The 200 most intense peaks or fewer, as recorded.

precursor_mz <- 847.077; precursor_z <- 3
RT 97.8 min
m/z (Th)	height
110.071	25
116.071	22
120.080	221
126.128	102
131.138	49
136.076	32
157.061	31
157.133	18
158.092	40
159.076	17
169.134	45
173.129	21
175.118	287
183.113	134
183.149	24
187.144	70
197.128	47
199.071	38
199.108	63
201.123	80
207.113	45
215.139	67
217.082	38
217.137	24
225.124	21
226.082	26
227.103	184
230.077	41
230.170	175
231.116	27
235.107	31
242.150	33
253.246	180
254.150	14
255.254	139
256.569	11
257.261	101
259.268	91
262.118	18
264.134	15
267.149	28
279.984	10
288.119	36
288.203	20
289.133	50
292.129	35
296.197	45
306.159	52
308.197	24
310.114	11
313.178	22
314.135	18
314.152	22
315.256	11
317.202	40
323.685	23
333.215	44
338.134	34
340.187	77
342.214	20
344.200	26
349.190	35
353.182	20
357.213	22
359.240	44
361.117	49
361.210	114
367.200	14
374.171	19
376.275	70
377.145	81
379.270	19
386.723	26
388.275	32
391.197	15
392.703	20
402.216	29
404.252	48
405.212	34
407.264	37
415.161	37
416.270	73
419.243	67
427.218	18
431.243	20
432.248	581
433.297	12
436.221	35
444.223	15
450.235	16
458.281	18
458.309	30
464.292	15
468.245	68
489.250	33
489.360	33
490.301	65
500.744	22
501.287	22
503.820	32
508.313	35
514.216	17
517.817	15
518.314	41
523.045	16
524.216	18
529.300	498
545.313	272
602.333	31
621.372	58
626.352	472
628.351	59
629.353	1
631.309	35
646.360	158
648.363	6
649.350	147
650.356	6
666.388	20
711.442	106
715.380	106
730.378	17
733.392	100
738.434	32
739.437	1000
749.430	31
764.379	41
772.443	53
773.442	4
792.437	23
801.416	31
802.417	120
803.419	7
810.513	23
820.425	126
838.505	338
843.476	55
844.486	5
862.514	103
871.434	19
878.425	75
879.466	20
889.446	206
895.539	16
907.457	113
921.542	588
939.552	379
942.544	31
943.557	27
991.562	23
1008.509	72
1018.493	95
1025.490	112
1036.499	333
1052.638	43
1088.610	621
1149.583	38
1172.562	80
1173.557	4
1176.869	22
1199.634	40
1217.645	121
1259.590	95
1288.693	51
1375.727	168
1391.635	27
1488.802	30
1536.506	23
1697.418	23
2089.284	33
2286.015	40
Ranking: {"[+229.1629]-SVETSSSELMSFFNDMVLMR": 0.99}
Mods: a TMT 6/10/11-plex tag on the N-terminus
Elemental formula: C106[13C]4H176N25[15N]O36S3
Calculated mass: 2538.2007 Da
Cleavages seen: 19 of 19
Protein match: Pyruvate dehydrogenase E1 component subunit alpha (KIW84_043797, A0A9D5AV12)
Location: 57-76
Observed mass: 2538.209 Da
Order not shown by the fragments: none
Labelled peaks:
- y1, 175.118
- y2, 306.159
- y3, 419.243
- y4, 518.314
- y5, 649.350
- y6, 764.379
- y7, 878.425
- y8, 1025.490
- y9, 1172.562
- y10, 1259.590
- b1, 317.202
- b2, 416.270
- b3, 545.313
- b4, 646.360
- b5, 733.392
- b6, 820.425
- b7, 907.457
- b8, 1036.499
- b9, 1149.583
- y1-17, 158.092
- y2-17, 289.133
- y3-17, 402.216
- y4-17, 501.287
- b4-18, 628.351
- b5-18, 715.380
- b6-18, 802.417
- b7-18, 889.446
- b8-18, 1018.493
- a2, 388.275
- a7, 879.466
- a8, 1008.509
- int. MVL, 344.200
- int. NDM, 361.117
- int. ELM, 374.171
- int. FND, 377.145
- int. FFND, 524.216
- imm. F, 120.080
- cleaved tag, 230.170
- reporter, 126.128
- reporter, 131.138
- b4-18 iso1, 629.353
- y5 iso1, 650.356
- b6-18 iso1, 803.419
- y9 iso1, 1173.557
Looks chimeric with: [+229.1629]-MAPPLVTLLSAEPEIQYVALR, 3+, precursor 847.49. Ions: y2 288.203, y3 359.240, b2 432.248, y4 458.309, b3 529.300, y5 621.372, b4 626.352, b5 739.437, y6 749.430, b6 838.505, y7 862.514, b7 939.552, y8 991.562, b8 1052.638, y9 1088.610, y10 1217.645, y11 1288.693, y12 1375.727, y13 1488.802

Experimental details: The analysed material came from Lathyrus oleraceus subsp. oleraceus. Sample details: material: seed protein isolate. Proteolysis was carried out with trypsin. Acquired on Q Exactive.